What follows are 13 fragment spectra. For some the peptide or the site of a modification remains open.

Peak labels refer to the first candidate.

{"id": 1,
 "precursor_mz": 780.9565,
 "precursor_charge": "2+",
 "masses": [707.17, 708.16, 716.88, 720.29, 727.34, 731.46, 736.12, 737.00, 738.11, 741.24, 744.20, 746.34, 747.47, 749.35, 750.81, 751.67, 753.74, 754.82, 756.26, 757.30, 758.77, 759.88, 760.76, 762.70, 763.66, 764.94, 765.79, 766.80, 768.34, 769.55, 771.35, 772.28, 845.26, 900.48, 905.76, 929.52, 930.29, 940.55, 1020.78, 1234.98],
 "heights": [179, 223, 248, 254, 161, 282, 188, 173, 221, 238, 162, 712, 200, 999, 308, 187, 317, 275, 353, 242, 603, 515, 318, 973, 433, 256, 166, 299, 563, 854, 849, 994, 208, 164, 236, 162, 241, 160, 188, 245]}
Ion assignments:
758.77 → y8+
905.76 → y9+
1020.78 → y10+
1234.98 → y12+
772.28 → precursor-H2O++
Match: KVVTLDM[Oxidation]GLLVAGTK
Match probability: 0.90
Lower-ranked matches: none
Mods: oxidation on M7 | Bond coverage: 4 of 14

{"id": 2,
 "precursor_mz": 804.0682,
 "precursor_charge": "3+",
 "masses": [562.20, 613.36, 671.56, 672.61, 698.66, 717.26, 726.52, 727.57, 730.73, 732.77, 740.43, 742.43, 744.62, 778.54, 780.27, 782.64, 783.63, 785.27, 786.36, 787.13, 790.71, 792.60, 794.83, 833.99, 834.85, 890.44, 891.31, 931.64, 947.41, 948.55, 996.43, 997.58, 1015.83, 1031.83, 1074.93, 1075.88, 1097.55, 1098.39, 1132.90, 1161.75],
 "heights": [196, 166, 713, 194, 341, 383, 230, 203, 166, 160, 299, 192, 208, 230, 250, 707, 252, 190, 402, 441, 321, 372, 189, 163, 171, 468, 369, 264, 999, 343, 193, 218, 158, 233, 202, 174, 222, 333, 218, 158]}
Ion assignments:
671.56 → y6+
1161.75 → y10+
698.66 → y12++
790.71 → y14++
833.99 → y15++
890.44 → y16++
744.62 → b7+
1015.83 → b10+
732.77 → b14++
613.36 → b6-H2O+
726.52 → b7-H2O+
997.58 → b10-H2O+
947.41 → y17++ or y8+
672.61 → y6+ M+1
Match: EMASVLLSALYADVM[Oxidation]EPDQLAK
Match probability: 0.90
Lower-ranked matches: none
Mods: oxidation on M15 | Bond coverage: 7 of 21

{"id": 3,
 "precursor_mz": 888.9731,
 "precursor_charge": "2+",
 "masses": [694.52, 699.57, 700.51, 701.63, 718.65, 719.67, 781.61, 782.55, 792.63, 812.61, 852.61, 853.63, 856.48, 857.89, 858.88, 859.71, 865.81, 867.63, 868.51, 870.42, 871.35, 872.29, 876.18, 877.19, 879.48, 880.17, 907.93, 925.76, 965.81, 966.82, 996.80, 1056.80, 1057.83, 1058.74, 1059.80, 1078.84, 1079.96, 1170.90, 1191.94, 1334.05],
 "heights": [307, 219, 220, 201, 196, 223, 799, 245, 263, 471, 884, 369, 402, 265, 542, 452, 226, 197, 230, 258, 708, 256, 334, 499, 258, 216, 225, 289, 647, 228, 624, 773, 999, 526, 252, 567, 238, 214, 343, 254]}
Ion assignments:
694.52 → y6+
781.61 → y7+
852.61 → y8+
965.81 → y9+
1078.84 → y10+
1191.94 → y11+
1334.05 → y13+
699.57 → b8+
812.61 → b9+
925.76 → b10+
996.80 → b11+
880.17 → precursor-H2O++
782.55 → y7+ M+1
853.63 → y8+ M+1
966.82 → y9+ M+1
1079.96 → y10+ M+1
Match: ISDGAAALLLASAEFAEK
Match probability: 0.90
Lower-ranked matches: none
Mods: none | Bond coverage: 7 of 17

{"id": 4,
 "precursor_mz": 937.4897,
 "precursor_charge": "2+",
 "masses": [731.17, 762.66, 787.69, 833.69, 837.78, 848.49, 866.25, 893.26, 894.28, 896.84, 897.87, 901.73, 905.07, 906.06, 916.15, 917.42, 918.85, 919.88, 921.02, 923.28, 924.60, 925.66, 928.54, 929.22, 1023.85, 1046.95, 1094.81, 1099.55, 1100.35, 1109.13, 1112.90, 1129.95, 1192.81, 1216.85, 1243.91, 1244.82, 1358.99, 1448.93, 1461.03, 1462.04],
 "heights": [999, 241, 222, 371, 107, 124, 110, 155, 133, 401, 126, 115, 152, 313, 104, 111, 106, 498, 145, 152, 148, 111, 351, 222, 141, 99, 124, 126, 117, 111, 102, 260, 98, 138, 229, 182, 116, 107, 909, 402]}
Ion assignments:
919.88 → y9+
1129.95 → y11+
1216.85 → y12+
1461.03 → y14+
731.17 → y14++
787.69 → y15++
901.73 → y9-H2O+
1112.90 → y11-NH3+
928.54 → precursor-H2O++
921.02 → y9+ M+1
1462.04 → y14+ M+1
Match: QTALPM[Oxidation]SPLESLASSAVR
Match probability: 0.90
Lower-ranked matches: none
Mods: oxidation on M6 | Bond coverage: 5 of 17

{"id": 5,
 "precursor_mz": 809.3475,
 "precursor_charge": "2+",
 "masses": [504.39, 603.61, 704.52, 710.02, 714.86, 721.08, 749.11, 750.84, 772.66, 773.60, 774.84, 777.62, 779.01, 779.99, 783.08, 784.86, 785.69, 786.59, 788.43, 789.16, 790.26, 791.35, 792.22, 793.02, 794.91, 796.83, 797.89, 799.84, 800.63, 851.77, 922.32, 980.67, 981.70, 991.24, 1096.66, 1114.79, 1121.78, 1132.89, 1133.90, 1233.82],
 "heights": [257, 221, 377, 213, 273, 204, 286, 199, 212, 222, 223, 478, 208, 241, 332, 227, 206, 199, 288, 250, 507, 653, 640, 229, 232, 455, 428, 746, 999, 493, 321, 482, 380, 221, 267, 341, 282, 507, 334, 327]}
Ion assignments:
504.39 → y4+
603.61 → y5+
704.52 → y6+
851.77 → y7+
980.67 → y8+
1096.66 → b9-H2O+
800.63 → precursor-H2O++
981.70 → y8+ M+1
Match: DM[Oxidation]M[Oxidation]DIEFTVQSNR
Match probability: 0.90
Lower-ranked matches: none
Mods: oxidation on M2 and oxidation on M3 | Bond coverage: 5 of 12

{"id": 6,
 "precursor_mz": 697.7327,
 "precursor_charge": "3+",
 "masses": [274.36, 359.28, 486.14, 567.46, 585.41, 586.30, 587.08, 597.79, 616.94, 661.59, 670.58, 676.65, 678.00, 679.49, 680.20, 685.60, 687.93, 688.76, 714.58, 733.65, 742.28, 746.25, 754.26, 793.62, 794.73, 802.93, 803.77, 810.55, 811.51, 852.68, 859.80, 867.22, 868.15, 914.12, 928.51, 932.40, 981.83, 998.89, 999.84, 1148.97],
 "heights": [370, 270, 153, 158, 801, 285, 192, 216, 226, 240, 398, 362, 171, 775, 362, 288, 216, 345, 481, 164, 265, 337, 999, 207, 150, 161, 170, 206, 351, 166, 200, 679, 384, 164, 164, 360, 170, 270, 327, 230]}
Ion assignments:
359.28 → y3+
714.58 → y6+
998.89 → y9+
803.77 → y15++
932.40 → y17++
486.14 → b4+
810.55 → b15++
867.22 → b16++
567.46 → y5-H2O+ or b5-H2O+
585.41 → y5+ or b5+
754.26 → y14++ or b14++
Match: DLQEVPANILANVEILLAR
Match probability: 0.90
Lower-ranked matches: none
Mods: none | Bond coverage: 6 of 18

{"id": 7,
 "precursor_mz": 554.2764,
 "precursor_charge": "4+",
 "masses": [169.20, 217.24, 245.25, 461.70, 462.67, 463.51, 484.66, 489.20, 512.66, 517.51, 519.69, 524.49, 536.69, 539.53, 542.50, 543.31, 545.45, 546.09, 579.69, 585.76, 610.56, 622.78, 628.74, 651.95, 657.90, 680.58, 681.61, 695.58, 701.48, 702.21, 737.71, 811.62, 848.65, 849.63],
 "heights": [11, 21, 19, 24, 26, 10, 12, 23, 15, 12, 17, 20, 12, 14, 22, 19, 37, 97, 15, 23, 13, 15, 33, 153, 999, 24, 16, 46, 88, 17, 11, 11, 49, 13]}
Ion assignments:
461.70 → y12+++
542.50 → y14+++
585.76 → y15+++
628.74 → y16+++
701.48 → y18+++
546.09 → b9++
680.58 → b12-H2O++
217.24 → a2+
Match: LMSEEDKEQTVSNIANHIR
Match probability: 0.90
Lower-ranked matches: none
Mods: none | Bond coverage: 6 of 18

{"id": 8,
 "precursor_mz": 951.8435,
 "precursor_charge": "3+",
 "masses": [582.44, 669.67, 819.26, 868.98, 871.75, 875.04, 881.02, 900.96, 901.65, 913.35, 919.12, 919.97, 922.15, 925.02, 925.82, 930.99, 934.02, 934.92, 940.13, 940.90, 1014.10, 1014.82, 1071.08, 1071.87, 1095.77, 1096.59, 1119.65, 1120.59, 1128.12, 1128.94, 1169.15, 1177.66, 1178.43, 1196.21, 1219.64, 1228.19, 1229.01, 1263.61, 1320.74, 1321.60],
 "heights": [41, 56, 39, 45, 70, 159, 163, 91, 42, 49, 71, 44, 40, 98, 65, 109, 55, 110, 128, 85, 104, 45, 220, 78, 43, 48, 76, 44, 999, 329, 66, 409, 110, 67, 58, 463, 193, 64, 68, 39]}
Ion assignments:
900.96 → y16++
1071.08 → b21++ or y19++
Match: VDGGATVNNLLM[Oxidation]QIQADLLGTDVVRPK
Match probability: 0.60
Lower-ranked matches: none of these, probability 0.40

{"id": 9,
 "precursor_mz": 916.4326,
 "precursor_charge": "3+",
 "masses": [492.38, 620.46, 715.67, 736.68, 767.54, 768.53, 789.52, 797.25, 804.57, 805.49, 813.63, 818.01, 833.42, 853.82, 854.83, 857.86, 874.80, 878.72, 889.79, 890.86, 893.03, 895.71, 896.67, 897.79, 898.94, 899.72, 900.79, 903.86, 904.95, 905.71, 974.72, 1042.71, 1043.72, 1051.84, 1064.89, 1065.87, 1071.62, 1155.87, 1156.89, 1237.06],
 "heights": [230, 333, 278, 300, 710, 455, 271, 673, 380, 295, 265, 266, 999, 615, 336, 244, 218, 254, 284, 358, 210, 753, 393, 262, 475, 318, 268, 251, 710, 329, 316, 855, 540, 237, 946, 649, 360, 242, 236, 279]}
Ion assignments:
492.38 → y4+
620.46 → y5+
767.54 → y6+
895.71 → y7+
1042.71 → y8+
1155.87 → y9+
804.57 → b8+
974.72 → b10+
1071.62 → b11+
715.67 → b14++
797.25 → b15++
853.82 → b16++
1064.89 → b19++
1237.06 → b22++
878.72 → y14-H2O++ or y7-NH3+
768.53 → y6+ M+1
896.67 → y7+ M+1
1043.72 → y8+ M+1
Match: FPGM[Oxidation]GAQVLGPNDEYLFQFQDTTR
Match probability: 0.90
Lower-ranked matches: none
Mods: oxidation on M4 | Bond coverage: 11 of 23

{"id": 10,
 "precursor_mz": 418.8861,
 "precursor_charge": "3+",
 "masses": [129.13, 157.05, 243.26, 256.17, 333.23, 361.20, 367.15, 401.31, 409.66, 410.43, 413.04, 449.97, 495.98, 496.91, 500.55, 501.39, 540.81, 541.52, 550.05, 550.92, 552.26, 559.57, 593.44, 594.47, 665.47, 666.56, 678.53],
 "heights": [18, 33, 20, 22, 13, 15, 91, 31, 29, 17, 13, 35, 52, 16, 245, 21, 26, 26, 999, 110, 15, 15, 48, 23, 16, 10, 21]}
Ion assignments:
449.97 → y8++
500.55 → y9++
550.05 → y10++
367.15 → y10+++
157.05 → b2+
256.17 → b3+
Match: GVVTDVIHDSGR
Match probability: 0.90
Lower-ranked matches: none
Mods: none | Bond coverage: 3 of 11

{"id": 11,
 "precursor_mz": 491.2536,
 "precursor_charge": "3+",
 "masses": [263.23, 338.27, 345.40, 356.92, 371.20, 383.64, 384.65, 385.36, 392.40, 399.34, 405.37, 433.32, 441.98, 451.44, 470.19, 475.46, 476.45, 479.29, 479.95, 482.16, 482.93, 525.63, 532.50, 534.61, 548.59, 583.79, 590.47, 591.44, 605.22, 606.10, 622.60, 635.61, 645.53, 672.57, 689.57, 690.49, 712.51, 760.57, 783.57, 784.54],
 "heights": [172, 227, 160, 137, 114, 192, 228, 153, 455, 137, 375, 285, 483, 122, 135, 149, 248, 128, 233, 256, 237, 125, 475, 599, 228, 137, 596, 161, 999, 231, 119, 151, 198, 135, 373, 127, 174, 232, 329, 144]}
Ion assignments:
405.37 → y3+
476.45 → y4+
590.47 → y5+
689.57 → y6+
345.40 → y6++
760.57 → y7+
712.51 → b6+
356.92 → b6++
783.57 → b7+
392.40 → b7++
441.98 → b8++
534.61 → b10++
591.44 → y5+ M+1
690.49 → y6+ M+1
784.54 → b7+ M+1
Match: EHFANLAVNAVMR
Match probability: 0.99
Lower-ranked matches: none
Mods: none | Bond coverage: 5 of 12

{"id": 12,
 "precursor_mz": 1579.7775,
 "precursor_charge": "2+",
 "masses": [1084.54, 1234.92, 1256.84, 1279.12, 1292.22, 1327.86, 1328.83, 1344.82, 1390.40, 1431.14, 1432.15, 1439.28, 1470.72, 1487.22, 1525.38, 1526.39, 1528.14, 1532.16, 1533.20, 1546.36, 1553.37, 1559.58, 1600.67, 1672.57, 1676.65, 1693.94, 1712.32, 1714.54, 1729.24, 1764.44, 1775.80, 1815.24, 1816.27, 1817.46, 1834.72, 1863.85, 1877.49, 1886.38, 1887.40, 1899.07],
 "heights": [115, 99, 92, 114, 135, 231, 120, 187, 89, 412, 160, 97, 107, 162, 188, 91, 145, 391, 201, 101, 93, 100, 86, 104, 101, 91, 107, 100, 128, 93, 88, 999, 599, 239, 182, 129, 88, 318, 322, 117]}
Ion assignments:
1234.92 → y12+
1431.14 → y14+
1532.16 → y15+
1815.24 → y17+
1886.38 → y18+
1344.82 → b14+
1729.24 → b17+
1256.84 → b13-NH3+
1327.86 → b14-NH3+
1328.83 → b14-NH3+ M+1
1432.15 → y14+ M+1
1533.20 → y15+ M+1
1816.27 → y17+ M+1
1887.40 → y18+ M+1
Match: GFEAGGQNTPSNIAPWTPVGSSSDVLLATER
Match probability: 0.60
Lower-ranked matches: none of these, probability 0.40

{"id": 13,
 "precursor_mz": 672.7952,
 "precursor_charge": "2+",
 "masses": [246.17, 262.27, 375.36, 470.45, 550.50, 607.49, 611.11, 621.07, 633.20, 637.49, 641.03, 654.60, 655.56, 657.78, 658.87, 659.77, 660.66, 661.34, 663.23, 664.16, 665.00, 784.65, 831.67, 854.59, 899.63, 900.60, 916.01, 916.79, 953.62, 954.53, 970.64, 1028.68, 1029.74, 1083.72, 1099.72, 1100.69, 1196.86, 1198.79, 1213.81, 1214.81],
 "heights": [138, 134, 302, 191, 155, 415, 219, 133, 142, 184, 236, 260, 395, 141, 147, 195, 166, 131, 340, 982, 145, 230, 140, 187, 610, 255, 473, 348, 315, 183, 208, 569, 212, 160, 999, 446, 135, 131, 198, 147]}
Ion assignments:
262.27 → y2+
375.36 → y3+
637.49 → y5+
784.65 → y6+
899.63 → y7+
1028.68 → y8+
1099.72 → y9+
550.50 → y9++
1213.81 → y10+
607.49 → y10++
246.17 → b2+
970.64 → b8+
1083.72 → b9+
1198.79 → b10+
854.59 → b7-NH3+
664.16 → precursor-H2O++
900.60 → y7+ M+1
1029.74 → y8+ M+1
1100.69 → y9+ M+1
1214.81 → y10+ M+1
Match: MNAEDM[Oxidation]YVLDK
Match probability: 0.99
Lower-ranked matches: none
Mods: oxidation on M6 | Bond coverage: 9 of 10

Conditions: This one is from Selaginella moellendorffii. The sample was digested using trypsin. Instrument: Orbitrap Fusion Lumos. Fragments were measured at unit resolution, so match them within 0.5 m/z.